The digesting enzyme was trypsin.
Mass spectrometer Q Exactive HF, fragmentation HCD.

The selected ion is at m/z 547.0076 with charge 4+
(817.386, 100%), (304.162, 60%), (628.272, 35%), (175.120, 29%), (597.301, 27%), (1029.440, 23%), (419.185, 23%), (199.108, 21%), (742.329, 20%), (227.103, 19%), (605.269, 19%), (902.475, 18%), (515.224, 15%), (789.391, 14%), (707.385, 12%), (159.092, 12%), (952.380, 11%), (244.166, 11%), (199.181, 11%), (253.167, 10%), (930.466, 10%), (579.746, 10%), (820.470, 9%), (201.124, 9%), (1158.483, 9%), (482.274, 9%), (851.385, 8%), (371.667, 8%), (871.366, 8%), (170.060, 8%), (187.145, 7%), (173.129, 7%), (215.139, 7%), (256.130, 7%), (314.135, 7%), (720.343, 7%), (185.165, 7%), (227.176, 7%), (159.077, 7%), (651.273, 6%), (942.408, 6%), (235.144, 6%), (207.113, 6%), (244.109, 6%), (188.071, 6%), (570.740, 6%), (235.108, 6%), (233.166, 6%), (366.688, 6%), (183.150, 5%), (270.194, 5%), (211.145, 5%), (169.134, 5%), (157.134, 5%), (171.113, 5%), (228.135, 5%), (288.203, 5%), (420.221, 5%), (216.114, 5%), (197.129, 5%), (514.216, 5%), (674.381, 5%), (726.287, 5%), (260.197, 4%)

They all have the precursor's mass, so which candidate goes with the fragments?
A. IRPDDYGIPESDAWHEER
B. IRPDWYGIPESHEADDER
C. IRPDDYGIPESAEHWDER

C, peptide IRPDDYGIPESAEHWDER. Matched fragment ions of the b and y series: 14 for A, 6 for B and 18 for C.

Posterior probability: 99%
Peak identities:
  817.386 b7
  304.162 y2
  628.272 y10^2
  175.120 y1
  597.301 b5
  1029.440 y8
  419.185 y3
  199.108 PE-CO internal
  742.329 y5
  227.103 PE internal
  605.269 y4
  902.475 a8
  515.224 y8^2
  789.391 a7
  159.092 W immonium
  253.167 b2-NH3
  930.466 b8
  579.746 y9^2
  1158.483 y9
  482.274 b4
  371.667 y5^2
  871.366 y6
  314.135 PES internal
  159.077 SA internal
  651.273 PESAEH internal
  942.408 y7
  570.740 y9-H2O^2
  183.150 IP-CO internal
  270.194 b2
  211.145 IP internal
  171.113 GI internal
  514.216 PESAE internal